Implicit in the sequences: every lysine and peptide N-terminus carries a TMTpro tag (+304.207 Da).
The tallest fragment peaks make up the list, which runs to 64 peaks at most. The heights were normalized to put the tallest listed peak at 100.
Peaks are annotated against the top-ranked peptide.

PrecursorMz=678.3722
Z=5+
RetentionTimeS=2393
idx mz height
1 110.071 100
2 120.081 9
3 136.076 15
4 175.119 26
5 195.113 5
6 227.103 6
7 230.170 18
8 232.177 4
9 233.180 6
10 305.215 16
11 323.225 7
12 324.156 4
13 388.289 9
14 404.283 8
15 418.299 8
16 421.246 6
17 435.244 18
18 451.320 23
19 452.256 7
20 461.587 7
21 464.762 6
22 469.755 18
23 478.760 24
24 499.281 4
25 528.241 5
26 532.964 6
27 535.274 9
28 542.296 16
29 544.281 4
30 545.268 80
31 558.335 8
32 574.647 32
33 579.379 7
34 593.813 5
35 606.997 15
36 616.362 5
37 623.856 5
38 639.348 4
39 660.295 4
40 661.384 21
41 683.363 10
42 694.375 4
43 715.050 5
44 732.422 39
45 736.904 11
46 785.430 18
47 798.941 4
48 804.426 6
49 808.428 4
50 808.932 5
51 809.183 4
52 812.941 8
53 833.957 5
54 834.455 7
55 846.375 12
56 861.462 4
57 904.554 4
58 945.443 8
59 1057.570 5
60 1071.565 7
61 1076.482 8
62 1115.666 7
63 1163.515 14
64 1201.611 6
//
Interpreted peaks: [(175.12, "y1"), (1115.67, "y6"), (558.34, "y6^2"), (623.86, "y7^2"), (736.90, "y9^2"), (785.43, "y10^2"), (833.96, "y11^2"), (404.28, "b1"), (616.36, "b3"), (461.59, "b10^3"), (499.28, "b11^3"), (812.94, "b12^2"), (542.30, "b12^3"), (861.46, "b13^2"), (574.65, "b13^3"), (607.00, "b14^3"), (639.35, "b15^3"), (1071.57, "b17^2"), (435.24, "b6-17^2"), (683.36, "b10-17^2"), (804.43, "b12-17^2"), (324.16, "internal EPP"), (305.22, "whole tag"), (834.46, "y11^2 13C")]
Peptide call: VPDRGGRPNEIEPPPPEMPPWQKR - 90%
Mods: only the fixed ones | Formula: C139[13C]14H241N39[15N]4O41S | Monoisotopic mass: 3386.8167 Da | Error: +2.3 ppm | Backbone bonds with an ion: 11 of 23 | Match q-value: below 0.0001

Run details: Taxonomy: Homo sapiens. Conditions of this sample: strain: LNCaP; material: nuclear lysate. Cleaved with trypsin. Instrument: Orbitrap Exploris 480 (fragmentation by HCD).